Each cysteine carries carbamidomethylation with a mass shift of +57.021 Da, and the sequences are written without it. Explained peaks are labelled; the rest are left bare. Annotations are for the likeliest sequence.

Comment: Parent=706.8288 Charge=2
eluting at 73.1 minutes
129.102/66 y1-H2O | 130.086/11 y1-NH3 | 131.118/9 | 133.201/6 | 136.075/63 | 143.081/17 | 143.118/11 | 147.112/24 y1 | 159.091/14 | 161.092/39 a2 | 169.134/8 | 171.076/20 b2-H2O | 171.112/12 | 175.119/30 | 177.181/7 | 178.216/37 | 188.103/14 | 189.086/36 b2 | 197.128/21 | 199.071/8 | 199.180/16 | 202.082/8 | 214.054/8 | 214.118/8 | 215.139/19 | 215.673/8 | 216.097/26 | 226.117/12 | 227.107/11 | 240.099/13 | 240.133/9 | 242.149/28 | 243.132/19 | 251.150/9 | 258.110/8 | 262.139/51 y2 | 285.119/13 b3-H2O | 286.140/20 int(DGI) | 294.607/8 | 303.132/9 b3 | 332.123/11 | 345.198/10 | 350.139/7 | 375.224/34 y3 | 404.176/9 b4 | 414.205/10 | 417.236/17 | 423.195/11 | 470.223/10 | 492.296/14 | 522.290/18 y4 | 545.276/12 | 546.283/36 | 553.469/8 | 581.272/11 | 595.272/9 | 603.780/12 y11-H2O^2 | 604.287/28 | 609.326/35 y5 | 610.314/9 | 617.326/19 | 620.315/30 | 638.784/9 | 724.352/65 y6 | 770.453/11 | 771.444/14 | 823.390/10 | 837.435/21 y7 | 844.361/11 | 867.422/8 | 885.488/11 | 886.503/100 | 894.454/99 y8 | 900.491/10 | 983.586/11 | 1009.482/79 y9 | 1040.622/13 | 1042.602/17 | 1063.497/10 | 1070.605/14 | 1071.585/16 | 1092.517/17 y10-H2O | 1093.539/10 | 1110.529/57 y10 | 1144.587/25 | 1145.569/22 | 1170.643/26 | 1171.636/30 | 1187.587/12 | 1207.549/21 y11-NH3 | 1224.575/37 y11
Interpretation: TSNTDGIDSFLDK (confidence 99%)
Mods: none | Formula: C59H93N15O25 | Calculated mass: 1411.6467 Da | Precursor mass error: -2.6 ppm | Intensity explained: 42% | Protein match: Long-chain fatty acid transport protein 2 (SLC27A2, O14975) | Location: 185-197 | Measured neutral mass: 1411.643 Da | Order not fixed by the main ion series: T1-S2

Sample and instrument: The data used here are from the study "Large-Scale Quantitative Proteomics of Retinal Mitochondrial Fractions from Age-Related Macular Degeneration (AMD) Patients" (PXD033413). The sample was obtained from Homo sapiens. Conditions of this sample: material: retinal pigment epithelium, organelle-enriched fraction; clinical group: early AMD (Minnesota Grading System stage 2). Protease for the digest: trypsin. The mass spectrometer was Orbitrap Fusion Lumos.